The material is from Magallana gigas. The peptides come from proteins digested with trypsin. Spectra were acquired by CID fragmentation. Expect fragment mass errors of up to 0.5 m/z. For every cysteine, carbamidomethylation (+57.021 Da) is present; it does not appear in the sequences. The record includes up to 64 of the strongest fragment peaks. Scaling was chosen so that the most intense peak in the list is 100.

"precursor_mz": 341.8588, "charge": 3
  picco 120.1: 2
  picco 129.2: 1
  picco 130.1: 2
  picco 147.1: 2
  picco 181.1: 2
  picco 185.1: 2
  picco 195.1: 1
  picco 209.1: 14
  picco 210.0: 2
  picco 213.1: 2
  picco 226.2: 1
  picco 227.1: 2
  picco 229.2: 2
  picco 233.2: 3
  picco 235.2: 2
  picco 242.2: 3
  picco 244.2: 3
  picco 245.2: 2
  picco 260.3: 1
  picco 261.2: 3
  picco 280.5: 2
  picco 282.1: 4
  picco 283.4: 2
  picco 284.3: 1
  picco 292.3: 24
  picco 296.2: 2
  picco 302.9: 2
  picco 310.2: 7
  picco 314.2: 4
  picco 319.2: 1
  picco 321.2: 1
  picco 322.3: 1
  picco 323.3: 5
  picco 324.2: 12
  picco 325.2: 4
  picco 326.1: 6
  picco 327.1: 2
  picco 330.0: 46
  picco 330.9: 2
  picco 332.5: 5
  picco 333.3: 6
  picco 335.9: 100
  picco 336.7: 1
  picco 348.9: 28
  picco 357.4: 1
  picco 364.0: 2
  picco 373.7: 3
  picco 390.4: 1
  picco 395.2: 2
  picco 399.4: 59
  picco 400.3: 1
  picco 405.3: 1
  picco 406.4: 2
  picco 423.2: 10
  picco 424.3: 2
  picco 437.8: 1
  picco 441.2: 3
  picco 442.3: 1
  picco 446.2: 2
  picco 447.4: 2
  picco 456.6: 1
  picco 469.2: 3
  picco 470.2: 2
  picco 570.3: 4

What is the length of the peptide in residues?
The peptide is 8 residues long.

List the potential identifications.
EPTIHWLK (firm)

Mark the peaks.
mz,ion
147.1,y1+
292.3,y4++
348.9,y5++
399.4,y6++
441.2,b4+
242.2,y2-H2O+
209.1,b2-H2O+
310.2,b3-H2O+
423.2,b4-H2O+
335.9,p-H2O+++
424.3,b4-H2O+ isotope

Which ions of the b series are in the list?
b4.